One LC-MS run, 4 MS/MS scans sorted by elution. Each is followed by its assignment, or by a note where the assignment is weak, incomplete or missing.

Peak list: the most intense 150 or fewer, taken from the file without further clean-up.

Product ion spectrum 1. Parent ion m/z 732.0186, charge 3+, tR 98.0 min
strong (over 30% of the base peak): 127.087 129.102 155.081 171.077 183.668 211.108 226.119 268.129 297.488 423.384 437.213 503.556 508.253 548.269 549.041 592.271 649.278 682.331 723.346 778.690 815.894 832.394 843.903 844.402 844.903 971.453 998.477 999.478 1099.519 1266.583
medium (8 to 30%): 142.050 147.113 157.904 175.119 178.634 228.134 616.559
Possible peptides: {"GAPGPQGPP(ox)GP(ox)PGPP(ox)GP(ox)PGLDGEK": "speculative, 10%", "GAPGPQGP(ox)PGPP(ox)GPP(ox)GP(ox)PGLDGEK": "speculative, 10%", "GAPGPQGP(ox)PGP(ox)PGPP(ox)GPP(ox)GLDGEK": "speculative, 10%"}
The fragments leave the site open.
Interpreted peaks for the leading candidate:
ion	m/z
y(1)+	147.113
y(10)+	998.477
y(11)++	548.269
y(18)++	843.903
b(3)+	226.119
b(6)+	508.253
b(10)+	832.394
b(13)+	1099.519
y(1)-H2O+	129.102
internal GPP(ox)	268.129
internal PGPQG	437.213
y(18)++ isotope	844.402
y(18)++ 2nd isotope	844.903
y(10)+ isotope	999.478

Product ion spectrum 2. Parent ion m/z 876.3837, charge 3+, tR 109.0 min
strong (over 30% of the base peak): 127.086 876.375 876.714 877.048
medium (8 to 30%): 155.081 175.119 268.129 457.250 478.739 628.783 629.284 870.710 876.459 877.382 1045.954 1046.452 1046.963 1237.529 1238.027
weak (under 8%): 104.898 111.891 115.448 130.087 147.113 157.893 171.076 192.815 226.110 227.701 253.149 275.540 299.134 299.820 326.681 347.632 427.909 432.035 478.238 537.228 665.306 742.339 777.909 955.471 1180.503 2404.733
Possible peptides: {"GPP(ox)GPDGPP(ox)GPP(ox)GQDGEDGRP(ox)GDQGPR": "speculative, 30%"}
Interpreted peaks:
ion	m/z
y(1)+	175.119
y(4)+	457.250
y(7)+	742.339
y(9)+	955.471
y(9)++	478.238
y(12)++	628.783
y(21)++	1045.954
y(24)++	1180.503
b(2)+	155.081
b(3)+	268.129
b(6)+	537.228
a(2)+	127.086
parent-NH3+++	870.710
parent+++	876.375
internal P(ox)G	171.076
internal P(ox)GQ	299.134
y(12)++ isotope	629.284
parent+++ isotope	876.714
parent+++ 2nd isotope	877.048
parent+++ 3rd isotope	877.382
y(21)++ isotope	1046.452
y(21)++ 2nd isotope	1046.963

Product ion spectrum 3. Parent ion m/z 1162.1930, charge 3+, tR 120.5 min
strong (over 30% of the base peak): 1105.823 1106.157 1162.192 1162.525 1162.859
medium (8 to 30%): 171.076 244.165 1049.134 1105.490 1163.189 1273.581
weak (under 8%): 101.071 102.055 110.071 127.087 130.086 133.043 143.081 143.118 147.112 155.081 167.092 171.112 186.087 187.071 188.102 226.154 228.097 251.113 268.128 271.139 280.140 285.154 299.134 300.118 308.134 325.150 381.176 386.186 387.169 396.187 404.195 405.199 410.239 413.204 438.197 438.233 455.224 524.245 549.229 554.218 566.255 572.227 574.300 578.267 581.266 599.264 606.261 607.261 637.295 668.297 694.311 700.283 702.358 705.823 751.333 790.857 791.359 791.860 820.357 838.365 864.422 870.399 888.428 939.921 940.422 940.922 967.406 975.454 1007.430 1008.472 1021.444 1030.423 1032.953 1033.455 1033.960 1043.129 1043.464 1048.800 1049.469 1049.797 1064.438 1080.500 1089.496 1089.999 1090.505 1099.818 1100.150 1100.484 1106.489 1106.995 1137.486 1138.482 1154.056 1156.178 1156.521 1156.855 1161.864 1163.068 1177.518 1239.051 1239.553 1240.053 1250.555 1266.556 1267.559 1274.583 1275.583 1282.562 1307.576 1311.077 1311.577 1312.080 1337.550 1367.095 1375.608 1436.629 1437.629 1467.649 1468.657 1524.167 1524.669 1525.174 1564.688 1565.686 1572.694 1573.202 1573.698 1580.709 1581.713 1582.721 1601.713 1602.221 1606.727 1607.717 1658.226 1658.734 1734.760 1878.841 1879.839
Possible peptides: {"GLP(ox)GPP(ox)GQQGSP(ox)GEIGEP(ox)GQP(ox)GHP(ox)GQSGEQGIC(cam)PK": "fair, 70%"}
Interpreted peaks:
ion	m/z
y(1)+	147.112
y(2)+	244.165
y(3)+	404.195
y(5)+	574.300
y(6)+	702.358
y(8)+	888.428
y(9)+	975.454
y(12)+	1273.581
y(12)++	637.295
y(13)++	705.823
y(14)+	1467.649
y(15)+	1580.709
y(15)++	790.857
y(18)+	1878.841
y(18)++	939.921
y(20)++	1032.953
y(21)++	1089.496
y(24)++	1239.051
y(25)++	1282.562
y(26)++	1311.077
y(30)++	1524.167
y(31)++	1572.694
y(33)+++	1105.490
b(2)+	171.112
b(5)+	438.233
b(9)+	864.422
b(11)+	1008.472
b(14)+	1307.576
b(17)+	1606.727
y(1)-NH3+	130.086
y(2)-H2O+	226.154
y(3)-H2O+	386.186
y(3)-NH3+	387.169
a(2)+	143.118
a(5)+	410.239
parent-H2O+++	1156.178
parent-NH3+++	1156.521
parent+++	1162.192
internal GP-CO	127.087
internal P(ox)G-CO	143.081
internal GP	155.081
internal P(ox)G	171.076
internal GQ	186.087
internal GE	187.071
internal HP(ox)	251.113
internal P(ox)GP	268.128
internal P(ox)GQ	299.134
internal P(ox)GE	300.118
internal P(ox)GH	308.134
internal GPP(ox)G	325.150
internal P(ox)GPP(ox)	381.176
internal PP(ox)GQ	396.187
internal P(ox)GEI	413.204
internal P(ox)GPP(ox)G	438.197
internal PP(ox)GQQ	524.245
internal P(ox)GPP(ox)GQ	566.255
internal P(ox)GQSGE	572.227
internal PP(ox)GQQG	581.266
internal P(ox)GEIGE	599.264
internal P(ox)GQP(ox)GH	606.261
imm(Q)	101.071
imm(E)	102.055
imm(H)	110.071
imm(C(cam))	133.043
y(3)+ isotope	405.199
internal P(ox)GQP(ox)GH isotope	607.261
y(15)++ isotope	791.359
y(15)++ 2nd isotope	791.860
y(18)++ isotope	940.422
y(18)++ 2nd isotope	940.922
y(20)++ isotope	1033.455
y(20)++ 2nd isotope	1033.960
y(21)++ isotope	1089.999
y(21)++ 2nd isotope	1090.505
y(33)+++ isotope	1105.823
y(33)+++ 2nd isotope	1106.157
y(33)+++ 3rd isotope	1106.489
parent-NH3+++ isotope	1156.855
parent+++ isotope	1162.525
parent+++ 2nd isotope	1162.859
parent+++ 3rd isotope	1163.189
y(24)++ isotope	1239.553
y(24)++ 2nd isotope	1240.053
y(12)+ isotope	1274.583
y(12)+ 2nd isotope	1275.583
y(26)++ isotope	1311.577
y(26)++ 2nd isotope	1312.080
y(14)+ isotope	1468.657
y(30)++ isotope	1524.669
y(30)++ 2nd isotope	1525.174
y(31)++ isotope	1573.202
y(31)++ 2nd isotope	1573.698
y(15)+ isotope	1581.713
y(15)+ 2nd isotope	1582.721
b(17)+ isotope	1607.717
y(18)+ isotope	1879.839

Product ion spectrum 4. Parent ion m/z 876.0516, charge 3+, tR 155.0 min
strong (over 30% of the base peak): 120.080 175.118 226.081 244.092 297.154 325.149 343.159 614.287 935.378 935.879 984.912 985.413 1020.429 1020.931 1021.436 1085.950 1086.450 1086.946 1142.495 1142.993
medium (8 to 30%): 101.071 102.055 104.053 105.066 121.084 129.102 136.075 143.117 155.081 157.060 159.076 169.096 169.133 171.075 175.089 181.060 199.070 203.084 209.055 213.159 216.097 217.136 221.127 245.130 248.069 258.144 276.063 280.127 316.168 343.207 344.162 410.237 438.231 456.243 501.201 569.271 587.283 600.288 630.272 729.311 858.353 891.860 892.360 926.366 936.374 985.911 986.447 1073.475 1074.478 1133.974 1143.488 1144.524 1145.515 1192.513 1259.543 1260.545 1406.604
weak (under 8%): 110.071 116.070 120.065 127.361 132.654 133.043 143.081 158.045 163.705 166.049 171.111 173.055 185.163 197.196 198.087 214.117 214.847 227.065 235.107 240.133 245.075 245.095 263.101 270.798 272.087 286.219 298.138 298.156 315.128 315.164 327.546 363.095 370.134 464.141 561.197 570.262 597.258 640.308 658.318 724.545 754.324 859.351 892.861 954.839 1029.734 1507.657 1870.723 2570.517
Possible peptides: {"ENVLMAVSC(cam)DTFDASKEDINN(-nh3)DR": "fair, 65%", "ENVLMAVSC(cam)DTFDASKEDIN(-nh3)NDR": "speculative, 10%"}
The fragments leave the site open.
Interpreted peaks for the leading candidate:
ion	m/z
y(1)+	175.118
y(4)+	501.201
y(5)+	614.287
y(6)+	729.311
y(7)+	858.353
y(8)+	986.447
y(9)+	1073.475
y(10)+	1144.524
y(11)+	1259.543
y(11)++	630.272
y(12)+	1406.604
y(13)+	1507.657
y(15)++	891.860
y(16)++	935.378
y(17)++	984.912
y(18)++	1020.429
y(19)++	1085.950
y(20)++	1142.495
b(2)+	244.092
b(3)+	343.159
b(4)+	456.243
b(5)+	587.283
b(6)+	658.318
y(3)-NH3+	370.134
y(5)-NH3+	597.258
y(16)-H2O++	926.366
y(20)-NH3++	1133.974
b(2)-H2O+	226.081
b(2)-NH3+	227.065
b(3)-H2O+	325.149
b(4)-H2O+	438.231
b(5)-H2O+	569.271
b(5)-NH3+	570.262
b(6)-H2O+	640.308
a(1)+	102.055
a(2)+	216.097
a(3)+	315.164
internal AV-CO	143.117
internal AS	159.076
internal AV	171.111
internal MA-CO	175.089
internal VL-CO	185.163
internal MA	203.084
internal VL	213.159
internal NV	214.117
internal LM-CO	217.136
internal FD-CO	235.107
internal KE-H2O	240.133
internal ED	245.075
internal LM	245.130
internal SC(cam)	248.069
internal KE	258.144
internal FD	263.101
internal C(cam)D	276.063
internal LMA	316.168
internal SC(cam)D	363.095
internal SC(cam)DT	464.141
imm(M)	104.053
imm(F)	120.080
imm(C(cam))	133.043
imm(F) isotope	121.084
b(2)+ isotope	245.095
b(3)+ isotope	344.162
y(7)+ isotope	859.351
y(15)++ isotope	892.360
y(15)++ 2nd isotope	892.861
y(16)++ isotope	935.879
y(16)++ 2nd isotope	936.374
y(17)++ isotope	985.413
y(17)++ 2nd isotope	985.911
y(18)++ isotope	1020.931
y(18)++ 2nd isotope	1021.436
y(9)+ isotope	1074.478
y(19)++ isotope	1086.450
y(19)++ 2nd isotope	1086.946
y(20)++ isotope	1142.993
y(20)++ 2nd isotope	1143.488
y(11)+ isotope	1260.545

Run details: Species sampled: Brugia malayi. The sample: material: whole worms; time: adult male; treatment: PNGase F deglycosylation in 18O water; extract: total tryptic peptides (no enrichment). Digestion: trypsin. MS/MS acquired on Q Exactive.